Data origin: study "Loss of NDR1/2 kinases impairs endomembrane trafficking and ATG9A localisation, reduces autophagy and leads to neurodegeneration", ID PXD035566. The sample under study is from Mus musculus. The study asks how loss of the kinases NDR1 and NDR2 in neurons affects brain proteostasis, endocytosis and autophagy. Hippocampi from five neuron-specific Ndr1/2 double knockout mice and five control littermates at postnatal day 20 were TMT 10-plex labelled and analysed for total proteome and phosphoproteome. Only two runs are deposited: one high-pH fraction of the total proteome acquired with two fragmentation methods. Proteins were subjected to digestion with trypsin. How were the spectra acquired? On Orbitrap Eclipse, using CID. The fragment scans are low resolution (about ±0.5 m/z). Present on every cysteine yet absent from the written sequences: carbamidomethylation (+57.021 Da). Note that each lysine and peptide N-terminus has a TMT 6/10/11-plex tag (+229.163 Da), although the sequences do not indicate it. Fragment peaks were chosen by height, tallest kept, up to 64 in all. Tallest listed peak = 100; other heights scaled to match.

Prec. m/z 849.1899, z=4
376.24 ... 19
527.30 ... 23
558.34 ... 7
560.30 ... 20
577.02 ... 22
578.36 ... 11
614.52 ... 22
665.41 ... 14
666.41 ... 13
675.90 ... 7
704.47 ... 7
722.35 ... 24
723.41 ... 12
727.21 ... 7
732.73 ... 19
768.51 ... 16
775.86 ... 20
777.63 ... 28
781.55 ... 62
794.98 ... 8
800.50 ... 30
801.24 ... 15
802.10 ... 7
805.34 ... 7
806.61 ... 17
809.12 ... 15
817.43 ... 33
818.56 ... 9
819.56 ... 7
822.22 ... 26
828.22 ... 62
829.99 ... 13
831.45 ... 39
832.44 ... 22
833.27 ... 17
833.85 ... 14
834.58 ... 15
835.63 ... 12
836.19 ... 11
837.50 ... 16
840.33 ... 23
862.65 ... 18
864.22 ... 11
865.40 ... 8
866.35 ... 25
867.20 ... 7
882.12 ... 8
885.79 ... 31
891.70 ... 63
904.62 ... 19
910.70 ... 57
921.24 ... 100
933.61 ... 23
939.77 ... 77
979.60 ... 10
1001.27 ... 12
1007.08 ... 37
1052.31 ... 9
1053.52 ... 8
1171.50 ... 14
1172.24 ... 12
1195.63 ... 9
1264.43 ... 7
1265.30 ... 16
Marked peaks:
y1 376.24
y2 578.36
y3 665.41
y4 722.35
y6 866.35
y8 1052.31
y13^2+ 777.63
y14^2+ 833.85
y25^3+ 979.60
b14^2+ 921.24
b14^3+ 614.52
b16^3+ 675.90
b19^2+ 1171.50
b19^3+ 781.55
b22^3+ 862.65
b23^3+ 891.70
b24^3+ 910.70
b25^3+ 939.77
b26^3+ 1007.08
y2-18 560.30
y4-18 704.47
b12^2+ or b20^3+ 800.50
y4 isotope 723.41
y6 isotope 867.20
Candidate: VEAHPENNRPIIQIPSSTEGEGSGSW[Oxidation]K [90%]
Modified residues: oxidation on W26 | Chemical formula: C141[13C]8H235N39[15N]2O49 | Calculated mass: 3392.7366 Da | Mass error: -1.8 ppm | Share of listed intensity explained: 51% | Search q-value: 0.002 | From protein: Phospholipid phosphatase-related protein type 4 (Plppr4, Q7TME0) | Organism: Mus musculus | Order not shown by the fragments: V1-E2, A3-Q13, P15-S16, S17-E19, G20-E21